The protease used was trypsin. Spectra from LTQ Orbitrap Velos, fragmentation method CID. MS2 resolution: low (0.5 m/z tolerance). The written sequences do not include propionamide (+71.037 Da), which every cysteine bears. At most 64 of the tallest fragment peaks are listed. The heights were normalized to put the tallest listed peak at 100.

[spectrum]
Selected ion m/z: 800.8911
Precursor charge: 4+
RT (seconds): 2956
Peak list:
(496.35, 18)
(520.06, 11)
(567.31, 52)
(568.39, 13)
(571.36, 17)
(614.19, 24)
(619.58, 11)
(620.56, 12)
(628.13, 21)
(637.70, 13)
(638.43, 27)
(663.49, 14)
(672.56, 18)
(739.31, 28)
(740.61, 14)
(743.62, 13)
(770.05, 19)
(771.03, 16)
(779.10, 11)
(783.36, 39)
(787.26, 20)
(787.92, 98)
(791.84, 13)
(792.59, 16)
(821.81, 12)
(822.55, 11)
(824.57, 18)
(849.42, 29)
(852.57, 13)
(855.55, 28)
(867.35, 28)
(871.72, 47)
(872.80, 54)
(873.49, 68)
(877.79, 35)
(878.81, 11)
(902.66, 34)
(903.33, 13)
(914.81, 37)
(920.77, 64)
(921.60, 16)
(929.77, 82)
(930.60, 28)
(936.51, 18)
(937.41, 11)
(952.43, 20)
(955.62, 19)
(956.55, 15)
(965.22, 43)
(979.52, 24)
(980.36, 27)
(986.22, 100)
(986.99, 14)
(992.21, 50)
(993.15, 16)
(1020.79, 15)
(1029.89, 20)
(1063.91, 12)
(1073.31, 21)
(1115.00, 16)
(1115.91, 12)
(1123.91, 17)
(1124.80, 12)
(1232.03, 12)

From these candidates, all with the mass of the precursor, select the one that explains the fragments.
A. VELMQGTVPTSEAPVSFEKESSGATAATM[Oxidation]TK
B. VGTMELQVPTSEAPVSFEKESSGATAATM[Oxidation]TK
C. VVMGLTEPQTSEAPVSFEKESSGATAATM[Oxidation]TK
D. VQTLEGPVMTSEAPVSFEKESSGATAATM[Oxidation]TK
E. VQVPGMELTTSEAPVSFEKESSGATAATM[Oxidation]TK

D: VQTLEGPVMTSEAPVSFEKESSGATAATM[Oxidation]TK.

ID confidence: very high
Labelled peaks: 496.35 = y4 | 567.31 = y5 | 568.39 = y5 iso1 | 571.36 = b5 | 638.43 = y6 | 739.31 = y7 | 787.92 = y15++ | 824.57 = b8 | 867.35 = y9 | 877.79 = y26+++ | 929.77 = y18++ | 965.22 = y19++ | 992.21 = y29+++ | 1073.31 = y21++ | 1123.91 = b21++ or y22++